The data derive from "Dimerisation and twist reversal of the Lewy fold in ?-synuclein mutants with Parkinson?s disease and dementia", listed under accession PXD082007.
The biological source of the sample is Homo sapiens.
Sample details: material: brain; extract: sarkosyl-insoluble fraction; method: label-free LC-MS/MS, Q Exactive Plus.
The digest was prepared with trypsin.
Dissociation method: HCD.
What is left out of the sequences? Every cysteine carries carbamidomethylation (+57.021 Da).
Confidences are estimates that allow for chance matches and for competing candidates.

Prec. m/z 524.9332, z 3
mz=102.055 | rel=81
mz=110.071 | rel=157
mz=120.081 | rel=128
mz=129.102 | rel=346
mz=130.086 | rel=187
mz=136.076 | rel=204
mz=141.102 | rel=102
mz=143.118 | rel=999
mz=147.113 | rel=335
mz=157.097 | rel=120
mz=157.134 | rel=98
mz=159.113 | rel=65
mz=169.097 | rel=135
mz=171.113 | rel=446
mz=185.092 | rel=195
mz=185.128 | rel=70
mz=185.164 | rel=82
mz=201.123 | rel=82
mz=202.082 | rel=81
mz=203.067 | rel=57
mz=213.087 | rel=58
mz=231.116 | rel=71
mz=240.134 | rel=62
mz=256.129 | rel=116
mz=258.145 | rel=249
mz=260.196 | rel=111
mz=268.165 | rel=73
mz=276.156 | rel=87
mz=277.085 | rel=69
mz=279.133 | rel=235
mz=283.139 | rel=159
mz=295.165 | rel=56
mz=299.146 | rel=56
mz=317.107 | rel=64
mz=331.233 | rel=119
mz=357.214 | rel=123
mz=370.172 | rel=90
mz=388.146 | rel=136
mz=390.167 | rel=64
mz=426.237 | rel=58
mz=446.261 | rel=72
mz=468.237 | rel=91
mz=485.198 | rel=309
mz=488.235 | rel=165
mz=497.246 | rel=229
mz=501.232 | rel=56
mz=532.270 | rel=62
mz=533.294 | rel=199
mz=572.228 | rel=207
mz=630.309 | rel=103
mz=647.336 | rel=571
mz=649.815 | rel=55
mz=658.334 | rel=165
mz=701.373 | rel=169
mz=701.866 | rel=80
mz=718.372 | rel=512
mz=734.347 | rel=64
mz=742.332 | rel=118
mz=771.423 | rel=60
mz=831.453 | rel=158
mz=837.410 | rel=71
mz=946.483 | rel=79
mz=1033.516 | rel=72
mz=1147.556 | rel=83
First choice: AVSPANSDLANSDALK [almost certain]
Mods: none
Calculated mass: 1571.7791 Da
Precursor mass error: -0.9 ppm
Explained intensity: 71%
Protein match: Dynamin-1 (DNM1, Q05193)
Species: Homo sapiens
Neutral mass: 1571.778 Da
Order taken from the database: A1-V2, P4-A5
Interpreted peaks: 129.102 [y1-H2O] | 130.086 [y1-NH3] | 141.102 [PA-CO internal] | 143.118 [a2] | 147.113 [y1] | 157.097 [SP-CO internal] | 157.134 [LA-CO internal] | 169.097 [PA internal] | 171.113 [b2] | 185.092 [SP internal] | 185.128 [LA internal] | 202.082 [NS internal] | 203.067 [SD internal] | 240.134 [b3-H2O] | 256.129 [SPA internal] | 258.145 [b3] | 260.196 [y2] | 283.139 [PAN internal] | 317.107 [NSD internal] | 331.233 [y3] | 370.172 [SPAN internal] | 388.146 [ANSD internal] | 426.237 [b5] | 446.261 [y4] | 485.198 [PANSD internal] | 533.294 [y5] | 630.309 [y6-NH3] | 647.336 [y6] | 649.815 [y13-NH3²⁺] | 658.334 [y13²⁺] | 718.372 [y7] | 742.332 [b8] | 831.453 [y8] | 837.410 [b9-H2O] | 946.483 [y9] | 1033.516 [y10] | 1147.556 [y11]